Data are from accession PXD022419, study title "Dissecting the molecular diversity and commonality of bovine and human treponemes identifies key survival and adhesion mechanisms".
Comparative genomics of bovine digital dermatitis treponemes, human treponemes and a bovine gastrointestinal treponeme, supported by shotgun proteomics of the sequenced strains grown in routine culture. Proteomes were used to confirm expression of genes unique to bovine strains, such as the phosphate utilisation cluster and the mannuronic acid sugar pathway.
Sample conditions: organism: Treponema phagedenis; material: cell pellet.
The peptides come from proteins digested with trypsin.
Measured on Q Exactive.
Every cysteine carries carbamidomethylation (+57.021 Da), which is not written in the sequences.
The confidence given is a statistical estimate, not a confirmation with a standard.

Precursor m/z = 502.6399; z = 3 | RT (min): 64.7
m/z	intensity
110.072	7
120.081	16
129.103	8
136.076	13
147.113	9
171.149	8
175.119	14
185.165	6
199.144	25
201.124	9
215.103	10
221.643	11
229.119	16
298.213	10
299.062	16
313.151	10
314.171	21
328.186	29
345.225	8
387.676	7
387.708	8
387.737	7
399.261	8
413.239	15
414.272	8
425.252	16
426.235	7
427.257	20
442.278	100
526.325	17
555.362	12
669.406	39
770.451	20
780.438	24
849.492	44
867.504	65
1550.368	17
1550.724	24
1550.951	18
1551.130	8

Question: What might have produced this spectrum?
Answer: LDVVVIPTNLPVAR, 0.99

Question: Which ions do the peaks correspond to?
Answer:
171.149	int(VV-CO)
175.119	y1
199.144	int(VV)
201.124	a2
215.103	int(DV)
221.643	y4++
229.119	b2
298.213	int(VVV)
313.151	int(PTN)
314.171	int(DVV)
328.186	b3
345.225	y3
399.261	a4
413.239	int(DVVV)
425.252	y4-NH3
426.235	int(IPTN)
427.257	b4
442.278	y4
526.325	b5
555.362	y5
669.406	y6
770.451	y7
849.492	y8-H2O
867.504	y8

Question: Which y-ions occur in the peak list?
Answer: y1, y3, y4, y5, y6, y7 and y8.

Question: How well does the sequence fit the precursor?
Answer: The error is +0.1 ppm relative to the theoretical m/z of 502.6398.

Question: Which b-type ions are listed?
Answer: b2, b3, b4 and b5.

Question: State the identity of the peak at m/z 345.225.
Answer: m/z: 345.225 | Ion: y3 | Description: the last 3 residues (VAR), charge 1+